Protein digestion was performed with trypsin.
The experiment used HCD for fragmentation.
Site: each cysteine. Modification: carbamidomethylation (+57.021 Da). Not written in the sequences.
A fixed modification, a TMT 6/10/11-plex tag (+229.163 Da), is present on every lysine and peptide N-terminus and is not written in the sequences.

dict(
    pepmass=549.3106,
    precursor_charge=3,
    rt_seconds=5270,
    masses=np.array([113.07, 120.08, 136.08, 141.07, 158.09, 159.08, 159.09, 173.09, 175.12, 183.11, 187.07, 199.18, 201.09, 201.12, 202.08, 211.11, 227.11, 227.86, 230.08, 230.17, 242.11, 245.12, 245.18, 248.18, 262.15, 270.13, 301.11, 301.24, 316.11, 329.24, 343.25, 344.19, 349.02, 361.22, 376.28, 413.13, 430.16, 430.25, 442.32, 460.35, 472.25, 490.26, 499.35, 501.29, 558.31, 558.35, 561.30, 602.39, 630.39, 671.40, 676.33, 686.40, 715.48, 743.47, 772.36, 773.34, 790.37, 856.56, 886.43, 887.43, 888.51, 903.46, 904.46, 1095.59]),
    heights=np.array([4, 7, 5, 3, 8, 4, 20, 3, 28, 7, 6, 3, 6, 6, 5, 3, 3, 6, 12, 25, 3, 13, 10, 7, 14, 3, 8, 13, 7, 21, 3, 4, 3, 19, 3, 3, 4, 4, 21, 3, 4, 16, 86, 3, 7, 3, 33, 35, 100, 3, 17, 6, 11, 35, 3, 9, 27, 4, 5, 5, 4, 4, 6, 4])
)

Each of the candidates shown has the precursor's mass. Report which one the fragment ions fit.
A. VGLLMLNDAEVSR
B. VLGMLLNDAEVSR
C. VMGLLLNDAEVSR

Chosen: B (VLGMLLNDAEVSR). Totals of matched b and y ions: 12 for A, 14 for B and 12 for C.

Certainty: 99%
Peak assignments: 158.09 is y1-NH3+ | 159.08 is int(DA-CO) | 173.09 is int(AE-CO) | 175.12 is y1+ | 187.07 is int(DA) | 201.09 is int(AE) | 202.08 is int(ND-CO) | 230.08 is int(ND) | 230.17 is tag ion | 245.12 is y2-NH3+ | 262.15 is y2+ | 301.11 is int(NDA) | 301.24 is a1+ | 316.11 is int(DAE) | 329.24 is b1+ | 344.19 is y3-NH3+ | 361.22 is y3+ | 430.16 is int(NDAE) | 442.32 is b2+ | 472.25 is y4-H2O+ | 490.26 is y4+ | 499.35 is b3+ | 561.30 is y5+ | 602.39 is a4+ | 630.39 is b4+ | 676.33 is y6+ | 715.48 is a5+ | 743.47 is b5+ | 772.36 is y7-H2O+ | 773.34 is y7-NH3+ | 790.37 is y7+ | 856.56 is b6+ | 886.43 is y8-NH3+ | 887.43 is y8-NH3+ isotope | 903.46 is y8+